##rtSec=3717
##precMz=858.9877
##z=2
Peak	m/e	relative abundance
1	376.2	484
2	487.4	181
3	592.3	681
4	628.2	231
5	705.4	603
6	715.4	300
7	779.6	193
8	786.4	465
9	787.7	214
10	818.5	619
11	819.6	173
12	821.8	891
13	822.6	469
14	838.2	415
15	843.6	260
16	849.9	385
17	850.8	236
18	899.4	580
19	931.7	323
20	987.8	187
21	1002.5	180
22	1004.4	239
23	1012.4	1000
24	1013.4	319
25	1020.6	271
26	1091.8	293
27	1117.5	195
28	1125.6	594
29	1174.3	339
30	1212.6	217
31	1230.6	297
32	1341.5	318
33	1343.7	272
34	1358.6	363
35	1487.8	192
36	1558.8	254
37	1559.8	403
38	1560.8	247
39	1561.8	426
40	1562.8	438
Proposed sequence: (+229.16)-EQC(+125.05)ALLLSEK(+229.16)
Match confidence: almost certain, 99%
Modified residues: a TMT 6/10/11-plex tag on the N-terminus, N-ethylmaleimide on C3 and a TMT 6/10/11-plex tag on K10
Explained intensity: 55%
Bonds covered: 9 of 9
From protein: Golgin subfamily A member 4 (Golga4, Q91VW5)
Assigned peaks: y_1+ at 376.2; b_2+ at 487.4; y_3+ at 592.3; y_4+ at 705.4; b_3+ at 715.4; b_4+ at 786.4; y_5+ at 818.5; y_5+ iso1 at 819.6; parent-H2O++ at 849.9; b_5+ at 899.4; y_6+ at 931.7; y_7+ at 1002.5; b_6+ at 1012.4; b_6+ iso1 at 1013.4; b_7+ at 1125.6; b_8+ at 1212.6; y_8+ at 1230.6; b_9+ at 1341.5; y_9+ at 1358.6

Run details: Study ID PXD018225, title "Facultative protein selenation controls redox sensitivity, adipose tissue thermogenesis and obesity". Species sampled: Mus musculus. Digested with trypsin. Instrument and fragmentation method: LTQ Orbitrap Velos, CID. MS2 resolution: low (0.5 m/z tolerance).